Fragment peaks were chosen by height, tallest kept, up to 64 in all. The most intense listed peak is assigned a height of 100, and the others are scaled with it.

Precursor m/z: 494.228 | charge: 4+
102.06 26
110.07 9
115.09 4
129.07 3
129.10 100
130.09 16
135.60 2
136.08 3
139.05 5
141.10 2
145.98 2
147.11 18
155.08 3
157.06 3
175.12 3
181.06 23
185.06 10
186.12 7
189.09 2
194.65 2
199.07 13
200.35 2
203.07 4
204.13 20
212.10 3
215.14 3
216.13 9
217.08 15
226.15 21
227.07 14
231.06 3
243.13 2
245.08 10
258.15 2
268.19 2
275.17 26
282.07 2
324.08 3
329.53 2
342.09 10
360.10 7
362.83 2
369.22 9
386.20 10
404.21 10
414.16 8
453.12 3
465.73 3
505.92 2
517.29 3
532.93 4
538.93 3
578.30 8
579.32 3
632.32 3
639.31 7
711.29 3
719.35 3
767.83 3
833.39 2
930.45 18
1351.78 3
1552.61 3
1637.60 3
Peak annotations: 147.11 (y1 +K), 204.13 (y2 +G), 275.17 (y3 +A), 404.21 (y4 +E), 517.29 (y5 +L), 632.32 (y6 +D), 719.35 (y7 +S), 833.39 (y8 +N), 930.45 (y9 +P), 465.73 (y9^2+), 578.30 (y11^2+ +PK), 538.93 (y15^3+), 245.08 (b2 +ED), 360.10 (b3 +D), 129.10 (y1-18), 130.09 (y1-17), 186.12 (y2-18), 258.15 (y3-17), 386.20 (y4-18), 227.07 (b2-18), 342.09 (b3-18), 102.06 (a1), 217.08 (a2), 129.07 (internal AG), 185.06 (internal DS-18), 203.07 (internal DS), 212.10 (internal PN), 215.14 (internal LE-28), 216.13 (internal SK), 226.15 (internal KP), 231.06 (internal DD), 243.13 (internal LE), 414.16 (internal PNSD), 639.31 (internal PKPNSD)
Top hit: EDDEDSKPKPNSDLEAGK 99%
Calculated monoisotopic mass: 1972.8862 Da
Matched intensity: 77%
Protein: Sodium channel protein type 8 subunit alpha (SCN8A, Q9UQD0)
Organism: Homo sapiens
Measured neutral mass: 1972.883 Da
Stretches of unproven order: E1-D2, E4-K7, P8-K9

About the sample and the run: organism=Homo sapiens. Protease used: trypsin. How were the ions fragmented? By HCD.